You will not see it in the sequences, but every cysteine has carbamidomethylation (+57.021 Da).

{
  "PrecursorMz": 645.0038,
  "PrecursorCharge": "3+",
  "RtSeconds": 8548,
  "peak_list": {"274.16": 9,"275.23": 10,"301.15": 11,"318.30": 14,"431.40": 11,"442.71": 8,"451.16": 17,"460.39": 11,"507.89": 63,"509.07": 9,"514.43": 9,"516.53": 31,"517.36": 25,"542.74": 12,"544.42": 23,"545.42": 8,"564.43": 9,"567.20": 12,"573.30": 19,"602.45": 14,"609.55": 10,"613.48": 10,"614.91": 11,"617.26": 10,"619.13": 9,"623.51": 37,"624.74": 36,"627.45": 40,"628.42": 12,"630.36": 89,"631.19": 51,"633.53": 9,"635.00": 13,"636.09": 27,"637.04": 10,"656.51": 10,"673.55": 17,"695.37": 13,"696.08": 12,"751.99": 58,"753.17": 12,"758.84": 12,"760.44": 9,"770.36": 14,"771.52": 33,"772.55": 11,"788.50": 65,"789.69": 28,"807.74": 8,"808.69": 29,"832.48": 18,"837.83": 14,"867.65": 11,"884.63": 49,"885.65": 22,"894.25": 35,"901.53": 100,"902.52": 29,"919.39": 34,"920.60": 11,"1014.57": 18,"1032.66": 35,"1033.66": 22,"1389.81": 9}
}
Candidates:
1. ICDQISDSILDEILK[Carbamyl]K (confidence 90%)
Mods: carbamylation on K15 | Chemical formula: C82H141N21O30S | Theoretical neutral mass: 1931.9874 Da | Precursor error: +1.1 ppm | Backbone bonds with an ion: 11 of 15 | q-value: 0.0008 | Species: Bacillus subtilis | Observed mass: 1931.990 Da | Stretches of unproven order: I1-C2, D3-I5, S6-D7
Identified fragments:
  901.53 y_7
  630.36 b_5
  788.50 y_6
  507.89 y_8^2
  751.99 b_13^2
  894.25 b_15^2
  1032.66 b_9
  919.39 b_8
  516.53 b_9^2
  808.69 b_14^2
  902.52 y_7 isotope
  789.69 y_6 isotope
  544.42 y_4
  1033.66 b_9 isotope
  573.30 b_10^2
  832.48 b_7
  1014.57 y_8
  673.55 y_5
  318.30 y_2
  695.37 b_12^2
  431.40 y_3
  460.39 b_8^2
  274.16 b_2
  1389.81 b_12
  564.43 b_10-18^2
  545.42 y_4 isotope

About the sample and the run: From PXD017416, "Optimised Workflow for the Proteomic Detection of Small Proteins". Source species: Bacillus subtilis subsp. subtilis str. 168. Sample details: strain: 168 trp+; material: cells; extract: Lys-C digest; method: LTQ Orbitrap Elite, CID. The fragments were produced by CID. MS2 resolution: low (0.5 m/z tolerance).